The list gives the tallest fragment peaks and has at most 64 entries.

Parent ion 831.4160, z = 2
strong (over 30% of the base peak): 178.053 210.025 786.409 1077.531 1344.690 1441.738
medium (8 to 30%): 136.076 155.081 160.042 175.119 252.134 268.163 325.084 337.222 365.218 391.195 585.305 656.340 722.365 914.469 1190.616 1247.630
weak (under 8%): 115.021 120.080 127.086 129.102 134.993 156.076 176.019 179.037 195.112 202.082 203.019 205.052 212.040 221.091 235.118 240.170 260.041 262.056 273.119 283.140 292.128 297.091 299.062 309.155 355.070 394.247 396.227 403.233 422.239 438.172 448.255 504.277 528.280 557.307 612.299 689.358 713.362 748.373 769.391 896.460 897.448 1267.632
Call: YGPPGIYQPGQITDR
Reliability: 99%
Mods: none | Calculated mass: 1660.8209 Da | Error: -2.1 ppm | Intensity explained: 67% | Bond coverage: 11 of 14 | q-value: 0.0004 | Precursor neutral mass: 1660.817 Da
Annotation: 175.12: y1 | 391.20: y3 | 504.28: y4 | 689.36: y6 | 786.41: y7 | 914.47: y8 | 1077.53: y9 | 1190.62: y10 | 1247.63: y11 | 1344.69: y12 | 1441.74: y13 | 221.09: b2 | 585.31: b6 | 748.37: b7 | 273.12: y2-NH3 | 769.39: y7-NH3 | 896.46: y8-H2O | 897.45: y8-NH3 | 557.31: a6 | 127.09: int GP-CO | 155.08: int GP | 195.11: int PP | 252.13: int GPP | 268.16: int PGI | 283.14: int QPG | 292.13: int YQ | 309.16: int GPPG | 365.22: int PPGI | 396.23: int PGQI | 528.28: int PPGIY | 612.30: int PGQITD | 656.34: int PPGIYQ | 136.08: immonium Y

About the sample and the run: Organism: Mus musculus. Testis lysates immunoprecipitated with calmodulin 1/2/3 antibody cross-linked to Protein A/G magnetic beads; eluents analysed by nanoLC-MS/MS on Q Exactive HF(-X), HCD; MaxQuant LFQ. Sample details: strain: C57BL/6J; material: testis; time: 8 weeks of age; extract: calmodulin immunoprecipitation eluate. Digest: trypsin. What were the spectra measured on? Q Exactive HF. These are deconvoluted peaks, so an ion of higher charge, the precursor included, can appear at its 1+ m/z.